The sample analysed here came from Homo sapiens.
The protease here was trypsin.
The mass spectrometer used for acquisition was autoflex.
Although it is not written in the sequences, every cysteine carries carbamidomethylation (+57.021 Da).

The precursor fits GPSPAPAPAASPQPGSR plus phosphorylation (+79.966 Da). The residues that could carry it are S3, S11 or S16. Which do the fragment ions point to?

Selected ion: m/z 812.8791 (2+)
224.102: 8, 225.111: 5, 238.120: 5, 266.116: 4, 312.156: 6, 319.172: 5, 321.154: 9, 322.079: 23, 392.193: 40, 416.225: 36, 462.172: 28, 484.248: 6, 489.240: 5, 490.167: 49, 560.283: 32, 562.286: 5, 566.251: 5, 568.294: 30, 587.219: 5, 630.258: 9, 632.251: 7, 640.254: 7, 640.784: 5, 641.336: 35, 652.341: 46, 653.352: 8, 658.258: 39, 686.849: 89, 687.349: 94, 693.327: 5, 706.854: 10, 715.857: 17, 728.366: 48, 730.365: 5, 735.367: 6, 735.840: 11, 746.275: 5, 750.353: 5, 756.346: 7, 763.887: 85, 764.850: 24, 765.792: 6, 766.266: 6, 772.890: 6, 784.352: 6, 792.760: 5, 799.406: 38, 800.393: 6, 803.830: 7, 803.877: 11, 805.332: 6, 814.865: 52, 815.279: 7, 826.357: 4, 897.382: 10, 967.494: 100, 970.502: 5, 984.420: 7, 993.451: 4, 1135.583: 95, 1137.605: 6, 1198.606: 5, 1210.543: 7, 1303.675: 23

S3 accounts for b5 at 490.167, y10 at 967.494 and y12 at 1135.583, which S11 cannot do. The signal assigned to b5 at 490.167, y10 at 967.494 and y12 at 1135.583 is compatible with S3 and not with S16. Site assignment: S3 (GPS[Phospho]PAPAPAASPQPGSR).

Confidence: almost certain
Labelled peaks: 224.102 is b3-H3PO4; 319.172 is y3; 321.154 is b4-H3PO4; 322.079 is b3; 392.193 is b5-H3PO4; 416.225 is y4; 462.172 is a5; 484.248 is y10^2; 489.240 is b6-H3PO4; 490.167 is b5; 560.283 is b7-H3PO4; 568.294 is y12^2; 587.219 is b6; 640.254 is b7-H2O; 641.336 is y6; 652.341 is y14^2; 658.258 is b7; 686.849 is y15-H3PO4^2; 687.349 is y15-H3PO4^2 13C; 728.366 is y7; 735.367 is y16-H3PO4^2; 735.840 is y15^2; 763.887 is precursor-H3PO4^2; 799.406 is y8; 803.877 is precursor-H2O^2; 826.357 is b9; 897.382 is b10; 967.494 is y10; 984.420 is b11; 1135.583 is y12; 1303.675 is y14